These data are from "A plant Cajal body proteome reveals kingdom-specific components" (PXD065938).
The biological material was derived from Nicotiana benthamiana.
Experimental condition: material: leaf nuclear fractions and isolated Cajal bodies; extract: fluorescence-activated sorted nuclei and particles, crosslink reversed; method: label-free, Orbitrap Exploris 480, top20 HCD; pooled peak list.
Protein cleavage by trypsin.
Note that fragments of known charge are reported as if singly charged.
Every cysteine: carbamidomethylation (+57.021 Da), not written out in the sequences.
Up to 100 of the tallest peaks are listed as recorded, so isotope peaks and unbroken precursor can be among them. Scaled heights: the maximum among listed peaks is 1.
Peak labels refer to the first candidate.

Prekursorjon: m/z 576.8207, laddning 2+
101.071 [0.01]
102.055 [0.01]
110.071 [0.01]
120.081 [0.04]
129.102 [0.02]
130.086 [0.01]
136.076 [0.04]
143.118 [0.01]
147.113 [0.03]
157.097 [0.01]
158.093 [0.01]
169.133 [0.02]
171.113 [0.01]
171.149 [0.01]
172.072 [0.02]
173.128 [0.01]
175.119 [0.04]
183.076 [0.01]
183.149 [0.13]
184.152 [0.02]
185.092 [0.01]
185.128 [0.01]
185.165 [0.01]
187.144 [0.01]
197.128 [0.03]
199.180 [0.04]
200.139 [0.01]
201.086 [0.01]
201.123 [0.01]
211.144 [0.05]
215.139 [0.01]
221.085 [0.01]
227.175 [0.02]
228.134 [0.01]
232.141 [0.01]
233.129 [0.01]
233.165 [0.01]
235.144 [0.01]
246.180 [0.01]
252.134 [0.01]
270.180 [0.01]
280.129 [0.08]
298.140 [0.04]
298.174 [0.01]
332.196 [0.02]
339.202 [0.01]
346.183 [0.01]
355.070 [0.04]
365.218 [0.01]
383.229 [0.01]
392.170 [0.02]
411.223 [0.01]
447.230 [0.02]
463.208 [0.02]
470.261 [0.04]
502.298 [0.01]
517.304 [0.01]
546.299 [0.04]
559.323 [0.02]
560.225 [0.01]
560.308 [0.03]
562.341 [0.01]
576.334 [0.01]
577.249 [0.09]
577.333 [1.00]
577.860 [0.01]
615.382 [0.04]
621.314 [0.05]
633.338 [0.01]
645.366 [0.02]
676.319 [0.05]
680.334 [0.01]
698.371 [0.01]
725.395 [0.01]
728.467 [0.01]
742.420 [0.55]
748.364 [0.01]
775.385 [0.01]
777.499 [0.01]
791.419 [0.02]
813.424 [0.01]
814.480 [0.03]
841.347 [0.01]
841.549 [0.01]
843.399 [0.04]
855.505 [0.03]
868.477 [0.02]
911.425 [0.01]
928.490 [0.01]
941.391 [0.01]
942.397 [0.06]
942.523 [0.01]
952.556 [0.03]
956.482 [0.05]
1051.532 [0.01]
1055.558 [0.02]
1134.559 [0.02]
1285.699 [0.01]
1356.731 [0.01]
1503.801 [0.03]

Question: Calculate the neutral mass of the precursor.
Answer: It is 1151.627 Da, since (m/z − 1.00728) × 2 gives that value.

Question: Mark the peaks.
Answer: 175.12 = y1 +R, 232.14 = y2 +G, 447.23 = y4 +QS, 546.30 = y5 +V, 645.37 = y6 +V, 742.42 = y7 +P, 855.51 = y8 +I, 952.56 = y9 +P, 201.09 = b2 +(+42.01)-AS, 298.14 = b3 +P, 411.22 = b4 +I, 158.09 = y1-NH3, 725.40 = y7-NH3, 183.08 = b2-H2O, 280.13 = b3-H2O, 383.23 = a4, 298.17 = SPI internal, 101.07 = immonium Q

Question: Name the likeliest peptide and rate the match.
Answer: (+42.01)-ASPIPVVQSGR
Confidence in the match: very strong, 99%

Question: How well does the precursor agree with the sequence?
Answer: The error is -2.6 ppm relative to the theoretical m/z of 576.8222.

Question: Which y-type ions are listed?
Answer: y1, y2, y4, y5, y6, y7, y8 and y9.

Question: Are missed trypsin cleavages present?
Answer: No site was missed.